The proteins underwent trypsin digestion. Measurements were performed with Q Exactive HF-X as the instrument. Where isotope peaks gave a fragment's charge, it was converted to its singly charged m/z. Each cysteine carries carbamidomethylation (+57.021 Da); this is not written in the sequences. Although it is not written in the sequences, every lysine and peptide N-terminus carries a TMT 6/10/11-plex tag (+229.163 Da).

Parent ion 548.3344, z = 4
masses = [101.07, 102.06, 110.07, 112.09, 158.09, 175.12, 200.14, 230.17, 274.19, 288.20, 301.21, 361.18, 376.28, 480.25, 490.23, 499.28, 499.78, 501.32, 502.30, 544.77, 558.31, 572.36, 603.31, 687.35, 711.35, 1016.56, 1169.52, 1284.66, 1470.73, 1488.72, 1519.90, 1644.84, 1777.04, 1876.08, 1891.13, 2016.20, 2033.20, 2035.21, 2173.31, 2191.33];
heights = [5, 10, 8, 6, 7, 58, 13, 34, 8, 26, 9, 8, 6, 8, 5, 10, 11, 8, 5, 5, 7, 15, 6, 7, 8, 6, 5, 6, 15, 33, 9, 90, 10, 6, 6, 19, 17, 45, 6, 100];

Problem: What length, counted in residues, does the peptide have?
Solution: 14 residues long.

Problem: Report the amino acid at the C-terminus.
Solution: R, that is, arginine.

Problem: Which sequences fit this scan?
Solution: ALSAVSTQQKKADR (99%)

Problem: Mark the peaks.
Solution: 101.07 = immonium Q, 112.09 = immonium R-NH3, 158.09 = y1-NH3, 175.12 = y1, 230.17 = cleaved tag, 301.21 = b1, 361.18 = y3, 501.32 = b3, 572.36 = b4, 1519.90 = y9, 1777.04 = y12, 2016.20 = b13